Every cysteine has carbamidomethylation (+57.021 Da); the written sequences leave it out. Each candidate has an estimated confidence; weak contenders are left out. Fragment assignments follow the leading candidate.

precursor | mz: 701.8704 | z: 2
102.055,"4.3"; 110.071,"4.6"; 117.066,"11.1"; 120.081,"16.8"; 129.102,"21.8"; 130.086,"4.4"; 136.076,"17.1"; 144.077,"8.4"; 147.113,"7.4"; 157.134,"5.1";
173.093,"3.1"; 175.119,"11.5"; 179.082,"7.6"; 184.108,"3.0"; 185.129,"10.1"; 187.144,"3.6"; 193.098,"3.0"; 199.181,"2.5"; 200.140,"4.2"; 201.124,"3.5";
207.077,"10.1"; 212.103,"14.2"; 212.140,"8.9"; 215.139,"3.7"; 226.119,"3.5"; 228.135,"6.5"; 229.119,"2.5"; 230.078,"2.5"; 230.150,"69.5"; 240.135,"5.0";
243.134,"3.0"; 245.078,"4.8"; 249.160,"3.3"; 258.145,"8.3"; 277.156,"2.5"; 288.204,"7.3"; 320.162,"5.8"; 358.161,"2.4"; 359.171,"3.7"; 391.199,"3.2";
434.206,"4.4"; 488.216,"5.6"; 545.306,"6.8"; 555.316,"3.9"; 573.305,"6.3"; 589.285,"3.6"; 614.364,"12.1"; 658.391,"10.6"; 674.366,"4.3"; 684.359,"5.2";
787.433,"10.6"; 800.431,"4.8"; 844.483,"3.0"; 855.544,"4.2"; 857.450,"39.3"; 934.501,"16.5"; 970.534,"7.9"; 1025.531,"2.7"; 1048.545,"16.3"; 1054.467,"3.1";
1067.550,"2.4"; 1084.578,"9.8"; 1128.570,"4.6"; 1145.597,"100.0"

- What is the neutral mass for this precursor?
  Result 1401.726 Da; calc: (m/z − 1.00728) × 2.

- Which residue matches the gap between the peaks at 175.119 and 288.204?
  Here the gap is 113.085, a match for leucine or isoleucine (L/I) with its residue mass of 113.084.

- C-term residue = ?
  That is arginine (R).

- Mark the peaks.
  175.119 y1, 288.204 y2, 614.364 y5, 800.431 y7, 857.450 y8, 970.534 y9, 1084.578 y10, 1067.550 y10-17, 102.055 Imm-E, 136.076 Imm-Y

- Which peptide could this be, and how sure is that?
  (ac)-YINIGGEPQTIR
Conf.: confident, 99%

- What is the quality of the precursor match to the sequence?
  theoretical_mz=701.8699; error=+0.7 ppm.

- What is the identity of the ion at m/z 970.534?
  mz=970.534; ion=y9; description=the last 9 residues (IGGEPQTIR), charge 1+

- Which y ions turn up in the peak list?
  y1, y2, y5, y7, y8, y9 and y10.